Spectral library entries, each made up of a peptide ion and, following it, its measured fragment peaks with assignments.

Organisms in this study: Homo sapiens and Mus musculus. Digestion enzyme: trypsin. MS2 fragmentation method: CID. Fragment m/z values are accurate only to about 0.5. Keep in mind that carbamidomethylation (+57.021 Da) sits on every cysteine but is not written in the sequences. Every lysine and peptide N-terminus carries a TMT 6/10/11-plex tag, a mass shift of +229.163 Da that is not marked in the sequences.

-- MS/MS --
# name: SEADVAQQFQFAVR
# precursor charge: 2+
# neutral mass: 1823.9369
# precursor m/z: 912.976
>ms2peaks
376.3 : 8
446.2 : 15 b2
447.2 : 4 b2 13C
456.9 : 5
492.4 : 6 y4
513.4 : 5
517.3 : 7 b3
534.2 : 6
585.8 : 7
602.3 : 4 y5-H2O
603.4 : 7
620.1 : 7
621.5 : 4
632.2 : 86 b4
687.3 : 5
731.5 : 28 b5
732.2 : 5
740.9 : 10
767.5 : 14 y6
769.4 : 7
784.2 : 5
802.3 : 12 b6
809.7 : 5
855.4 : 4
862.6 : 6
874.6 : 7
877.3 : 5
880.9 : 100
881.8 : 7
882.5 : 8
890.9 : 11
894.5 : 8
895.4 : 22 y7
904.1 : 19 precursor-H2O 2+
928.7 : 6
930.6 : 14 b7
958.8 : 9
1006.3 : 4
1009.5 : 6
1023.4 : 8 y8
1026.4 : 4
1035.1 : 4
1040.9 : 5
1058.9 : 15
1094.7 : 37 y9
1193.8 : 60 y10
1203.3 : 6
1231.9 : 4
1308.6 : 18 y11
1333.7 : 12 b10
1349.9 : 6
1379.7 : 9 y12
1490.9 : 5 y13-H2O
1508.9 : 7 y13
1526.3 : 6
1551.8 : 5 b12
1595.8 : 9
1650.9 : 7 b13
1651.7 : 6
1666.8 : 7
1668.1 : 13
1669.0 : 15
1669.8 : 6
1670.8 : 9
Confidence in the match: very strong, 99%

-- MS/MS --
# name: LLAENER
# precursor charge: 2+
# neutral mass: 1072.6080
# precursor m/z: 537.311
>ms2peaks
175.1 : 52 y1
176.1 : 9
230.2 : 96
269.2 : 6
287.0 : 7 y2-NH3
290.1 : 48
291.1 : 22
301.3 : 25
315.3 : 23 a1
329.2 : 38
342.2 : 8
343.3 : 67 b1
344.1 : 7
376.3 : 24
401.1 : 21 y3-NH3
418.2 : 73 y3
442.3 : 40
450.2 : 12
456.2 : 59 b2
459.2 : 18
487.0 : 7
504.2 : 34
510.4 : 6 b3-NH3
513.1 : 14
514.9 : 17
515.8 : 35
517.2 : 6
519.6 : 10
521.0 : 7
527.4 : 47 b3
528.6 : 98 precursor-H2O 2+
530.8 : 7
570.3 : 31
590.4 : 6
592.0 : 9
615.5 : 9
618.3 : 28 y5
628.3 : 11
632.4 : 32
655.2 : 7
656.3 : 95 b4
698.3 : 17
716.7 : 18
731.4 : 87 y6
732.1 : 9
745.5 : 98
770.4 : 45 b5
781.1 : 6
782.2 : 13
783.4 : 49
784.4 : 66
827.6 : 7
844.5 : 35
845.6 : 13
871.6 : 8
898.5 : 14
899.4 : 99 b6
900.3 : 36 b6 13C
901.5 : 8
915.4 : 67
916.5 : 100
917.6 : 43
918.5 : 52
919.5 : 58
Confidence in the match: strong, 85%
Competing matches: IIAENER - very weak, 5%

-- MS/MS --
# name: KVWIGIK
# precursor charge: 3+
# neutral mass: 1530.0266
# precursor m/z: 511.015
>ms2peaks
230.2 : 5
280.1 : 8
294.2 : 9 b1 2+
301.2 : 3
313.6 : 2
329.8 : 13
343.1 : 2
343.7 : 18 b2 2+
344.5 : 5
375.0 : 2
376.4 : 14 y1
394.6 : 3
414.9 : 3
422.7 : 17
423.7 : 4
429.0 : 3
435.8 : 4
436.8 : 66 b3 2+
460.1 : 3
461.2 : 4
473.5 : 3
479.2 : 6
480.0 : 3
482.6 : 3
485.0 : 3
486.0 : 4
488.4 : 3
489.4 : 7 y2
491.5 : 3
493.3 : 38 b4 2+
496.0 : 8
496.6 : 10
497.5 : 6
499.2 : 5
500.2 : 5
501.5 : 3
502.3 : 6
504.6 : 15
522.1 : 17 b5 2+
526.4 : 3
527.1 : 5
527.7 : 2
535.6 : 2
545.6 : 4
546.3 : 37 y3
547.2 : 8 y3 13C
564.4 : 5
578.4 : 7 b6 2+
585.5 : 2
587.4 : 7 b1
651.3 : 3
652.0 : 6
659.5 : 20 y4
660.4 : 3 y4 13C
665.9 : 2
678.5 : 3
687.2 : 100
688.2 : 47
689.0 : 23
845.5 : 10 y5
846.3 : 2 y5 13C
872.3 : 4
944.6 : 2 y6
945.6 : 2
Confidence in the match: very strong, 99%

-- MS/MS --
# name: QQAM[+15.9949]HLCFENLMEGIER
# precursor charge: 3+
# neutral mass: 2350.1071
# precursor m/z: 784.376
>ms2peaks
375.6 : 3
389.3 : 5
407.3 : 3
421.3 : 11 b5 2+
422.0 : 2
445.7 : 3
464.0 : 4
474.3 : 6 y4
478.0 : 8 b6 2+
480.3 : 1
486.2 : 2 b2
512.2 : 2
525.7 : 3
543.8 : 2
557.7 : 11 b7 2+
586.2 : 2
599.3 : 1
600.2 : 2
603.2 : 3 y5
617.7 : 2
631.6 : 3 b8 2+
640.4 : 2
663.8 : 3
695.8 : 4 b9 2+
696.5 : 1
704.3 : 5 b4
721.0 : 3
722.1 : 2
734.3 : 9 y6
735.3 : 3 y6 13C
753.1 : 9 b10 2+
754.2 : 2
756.0 : 2
757.3 : 10
758.1 : 5
763.3 : 100
773.2 : 2
809.6 : 11 b11 2+
824.6 : 2 y13 2+
841.5 : 6 b5
842.9 : 2
847.4 : 3 y7
875.0 : 2 b12 2+
907.6 : 2
939.7 : 7 b13 2+
940.5 : 1
954.7 : 1
961.3 : 5 y8
962.5 : 2 y8 13C
968.6 : 1
1017.2 : 1
1088.9 : 3 b16 2+
1090.3 : 3 y9
1091.4 : 4
1098.2 : 1
1237.7 : 7 y10
1238.7 : 3 y10 13C
1380.7 : 2
1397.7 : 6 y11
1398.6 : 5 y11 13C
1399.5 : 3
1511.7 : 1
Confidence in the match: very strong, 99%

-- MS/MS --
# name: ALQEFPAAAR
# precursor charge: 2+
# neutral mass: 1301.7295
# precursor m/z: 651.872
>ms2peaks
230.2 : 33
240.2 : 5
273.1 : 16 a1
300.3 : 9
301.2 : 42 b1
311.3 : 5
358.3 : 9
376.3 : 10
386.4 : 11
388.3 : 4 y4
409.8 : 7
414.3 : 39 b2
425.3 : 4
429.3 : 4
457.2 : 6
458.2 : 14
468.2 : 10 y5-NH3
485.3 : 35 y5
493.8 : 7
494.6 : 5
505.4 : 21
514.3 : 6 a3
542.4 : 39 b3
560.3 : 5
570.2 : 4
572.5 : 5
586.2 : 7
615.4 : 4
619.0 : 6
620.4 : 9
627.5 : 6
630.9 : 7
632.3 : 95 y6
633.2 : 10 y6 13C
640.2 : 6
643.2 : 51 precursor-H2O 2+
645.6 : 4
671.4 : 100 b4
672.3 : 4 b4 13C
683.4 : 6
761.3 : 30 y7
762.4 : 4 y7 13C
790.3 : 11
798.5 : 33
818.4 : 89 b5
819.3 : 5 b5 13C
846.5 : 9
872.3 : 8
889.4 : 52 y8
945.5 : 13
985.4 : 4 y9-NH3
986.5 : 21 b7
1002.4 : 54 y9
1003.5 : 6 y9 13C
1057.6 : 24 b8
1058.6 : 4 b8 13C
1073.6 : 28
1128.6 : 33 b9
1130.1 : 6
1144.7 : 34
1145.5 : 45
1146.6 : 24
1147.5 : 30
1148.6 : 31
Confidence in the match: very strong, 99%

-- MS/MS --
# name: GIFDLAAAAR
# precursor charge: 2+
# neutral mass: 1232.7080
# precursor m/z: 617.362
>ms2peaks
230.2 : 9 y5 2+
287.3 : 7 b1
330.0 : 2
372.2 : 6 a2
376.5 : 3
388.4 : 6 y4
400.3 : 14 b2
415.4 : 2
423.8 : 19
442.3 : 2
459.2 : 7 y5
519.1 : 2
533.7 : 2
547.4 : 8 b3
554.4 : 4
555.4 : 2
561.1 : 2
564.1 : 3
565.5 : 5
572.3 : 92 y6
573.2 : 5 y6 13C
580.3 : 3
586.4 : 3
595.5 : 4
596.5 : 10
599.7 : 4
602.5 : 5
605.2 : 8
606.4 : 3
608.4 : 8 precursor-H2O 2+
611.3 : 2
654.1 : 2
655.8 : 2
659.5 : 3
661.4 : 4
662.4 : 100 b4
663.4 : 7 b4 13C
667.8 : 5
687.4 : 6 y7
694.3 : 8
705.2 : 3
731.7 : 6
760.0 : 2
775.4 : 13 b5
776.4 : 2 b5 13C
798.5 : 3
803.3 : 2
834.6 : 15 y8
840.2 : 2
843.1 : 3
846.4 : 11 b6
905.4 : 6
917.5 : 16 b7
947.5 : 4 y9
958.1 : 2
988.6 : 17 b8
1004.6 : 9
1059.5 : 11 b9
1075.5 : 16
1076.6 : 21
1077.5 : 9
1078.5 : 11
1079.5 : 4
1080.6 : 3
Confidence in the match: very strong, 99%